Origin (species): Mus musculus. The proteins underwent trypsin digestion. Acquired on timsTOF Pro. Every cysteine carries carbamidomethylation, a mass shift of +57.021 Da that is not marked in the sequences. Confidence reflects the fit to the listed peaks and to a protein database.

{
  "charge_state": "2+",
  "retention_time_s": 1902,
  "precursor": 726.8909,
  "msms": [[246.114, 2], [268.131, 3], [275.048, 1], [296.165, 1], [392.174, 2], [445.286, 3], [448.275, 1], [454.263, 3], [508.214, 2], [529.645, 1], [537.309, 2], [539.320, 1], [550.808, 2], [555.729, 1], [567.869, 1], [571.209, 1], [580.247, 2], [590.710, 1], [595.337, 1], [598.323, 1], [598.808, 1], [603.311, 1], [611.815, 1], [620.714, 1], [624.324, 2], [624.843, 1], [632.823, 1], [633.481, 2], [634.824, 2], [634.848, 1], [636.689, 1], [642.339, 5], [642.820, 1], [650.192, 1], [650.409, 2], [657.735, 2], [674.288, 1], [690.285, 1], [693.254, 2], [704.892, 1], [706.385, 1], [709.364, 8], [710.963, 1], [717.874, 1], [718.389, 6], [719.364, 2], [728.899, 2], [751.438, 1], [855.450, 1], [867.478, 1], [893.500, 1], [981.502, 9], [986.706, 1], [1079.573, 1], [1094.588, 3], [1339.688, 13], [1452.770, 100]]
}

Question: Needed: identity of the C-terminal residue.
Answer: Arginine, symbol R.

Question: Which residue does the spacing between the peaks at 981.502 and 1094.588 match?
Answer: The two peaks differ by 113.086; this matches leucine or isoleucine (L/I), residue mass 113.084.

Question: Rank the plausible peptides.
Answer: IGSTIDDTISKFR [confident, 99%]

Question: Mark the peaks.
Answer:
| m/z | ion |
|---|---|
| 1452.770 | p+ |
| 1339.688 | y12+ |
| 981.502 | y8+ |
| 718.389 | p-NH3++ |
| 454.263 | b5-H2O+ |
| 1094.588 | y9+ |
| 537.309 | y4+ |
| 650.409 | y5+ |
| 751.438 | y6+ |
| 632.823 | y11-H2O++ |
| 598.323 | y10++ |
| 717.874 | p-H2O++ |

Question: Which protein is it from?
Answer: Clathrin interactor 1 (Clint1, Q99KN9), residues 216 to 228.

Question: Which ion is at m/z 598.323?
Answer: m/z 598.323 is y10++: the last 10 residues (TIDDTISKFR), charge 2+.

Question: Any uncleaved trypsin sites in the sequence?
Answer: 1: after K11.

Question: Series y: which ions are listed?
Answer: y4, y5, y6, y8, y9, y10 and y12.